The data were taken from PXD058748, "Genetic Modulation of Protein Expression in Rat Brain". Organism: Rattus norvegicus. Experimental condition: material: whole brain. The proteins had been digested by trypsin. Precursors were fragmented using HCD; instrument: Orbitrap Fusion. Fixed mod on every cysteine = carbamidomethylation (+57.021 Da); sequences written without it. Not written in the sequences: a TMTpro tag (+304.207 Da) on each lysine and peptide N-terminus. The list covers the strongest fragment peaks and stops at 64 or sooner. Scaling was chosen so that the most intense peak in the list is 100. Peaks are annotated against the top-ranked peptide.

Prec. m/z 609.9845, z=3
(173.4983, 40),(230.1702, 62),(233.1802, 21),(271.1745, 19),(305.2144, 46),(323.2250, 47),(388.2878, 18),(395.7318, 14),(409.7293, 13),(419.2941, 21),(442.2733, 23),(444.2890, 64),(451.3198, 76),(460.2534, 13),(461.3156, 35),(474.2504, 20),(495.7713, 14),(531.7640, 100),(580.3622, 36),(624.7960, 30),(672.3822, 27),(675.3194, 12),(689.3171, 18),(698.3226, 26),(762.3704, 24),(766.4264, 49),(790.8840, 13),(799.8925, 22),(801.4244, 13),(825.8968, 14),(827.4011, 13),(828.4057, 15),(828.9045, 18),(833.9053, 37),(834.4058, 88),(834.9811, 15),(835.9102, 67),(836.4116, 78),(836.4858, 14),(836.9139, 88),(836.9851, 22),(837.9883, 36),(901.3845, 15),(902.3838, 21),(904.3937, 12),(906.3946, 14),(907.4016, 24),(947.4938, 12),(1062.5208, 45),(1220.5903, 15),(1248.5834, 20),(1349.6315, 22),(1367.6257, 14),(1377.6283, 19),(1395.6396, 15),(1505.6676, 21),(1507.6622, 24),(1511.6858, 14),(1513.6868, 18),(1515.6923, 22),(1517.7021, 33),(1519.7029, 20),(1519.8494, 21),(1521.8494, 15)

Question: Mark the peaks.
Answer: {"y1": 451.3198, "y2": 580.3622, "y4": 766.4264, "y9": 1367.6257, "b1": 461.3156, "b4 2+": 409.7293, "b5": 947.4938, "b5 2+": 474.2504, "b6": 1062.5208, "b6 2+": 531.7640, "b8": 1248.5834, "b8 2+": 624.7960, "b9": 1377.6283, "b9 2+": 689.3171, "y9-H2O": 1349.6315, "y9-H2O 2+": 675.3194, "b2-NH3 2+": 271.1745, "b3-NH3": 672.3822, "b4-NH3": 801.4244, "a8": 1220.5903, "tag ion": 305.2144}

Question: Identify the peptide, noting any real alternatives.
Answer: RPMEEDGEEK (confident, 99%)

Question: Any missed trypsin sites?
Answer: None.

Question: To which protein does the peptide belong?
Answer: Interleukin enhancer-binding factor 3 (Ilf3, Q9JIL3), residues 372 to 381.

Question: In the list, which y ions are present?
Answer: y1, y2, y4 and y9.